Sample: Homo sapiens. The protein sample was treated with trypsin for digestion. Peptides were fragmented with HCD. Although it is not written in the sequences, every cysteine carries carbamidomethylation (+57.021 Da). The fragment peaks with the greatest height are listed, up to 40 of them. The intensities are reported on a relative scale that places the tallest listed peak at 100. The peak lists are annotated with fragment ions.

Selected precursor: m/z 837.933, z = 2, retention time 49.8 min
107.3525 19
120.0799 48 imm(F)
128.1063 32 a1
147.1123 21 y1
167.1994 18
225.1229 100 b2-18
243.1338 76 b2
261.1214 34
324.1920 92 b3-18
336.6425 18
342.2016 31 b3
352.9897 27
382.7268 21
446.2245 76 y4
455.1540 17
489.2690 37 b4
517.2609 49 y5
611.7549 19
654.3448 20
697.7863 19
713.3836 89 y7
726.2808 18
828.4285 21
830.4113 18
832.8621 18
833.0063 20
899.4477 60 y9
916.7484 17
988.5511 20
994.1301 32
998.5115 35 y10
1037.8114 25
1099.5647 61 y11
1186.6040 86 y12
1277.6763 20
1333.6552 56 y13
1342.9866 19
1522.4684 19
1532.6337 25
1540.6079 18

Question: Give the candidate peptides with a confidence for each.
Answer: (+42.01)-LSVFSTVDAPVAPSDK - 99%

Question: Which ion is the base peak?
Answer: m/z 225.1229 corresponds to b2-18, i.e. the first 2 residues (LS), charge 1+ after loss of water.

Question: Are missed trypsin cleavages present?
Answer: No site was missed.

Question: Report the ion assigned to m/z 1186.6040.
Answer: The peak at m/z 1186.6040 belongs to y12, i.e. the last 12 residues (STVDAPVAPSDK), charge 1+.

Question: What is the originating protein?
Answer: Presequence protease, mitochondrial (PITRM1, Q5JRX3), residues 957 to 972.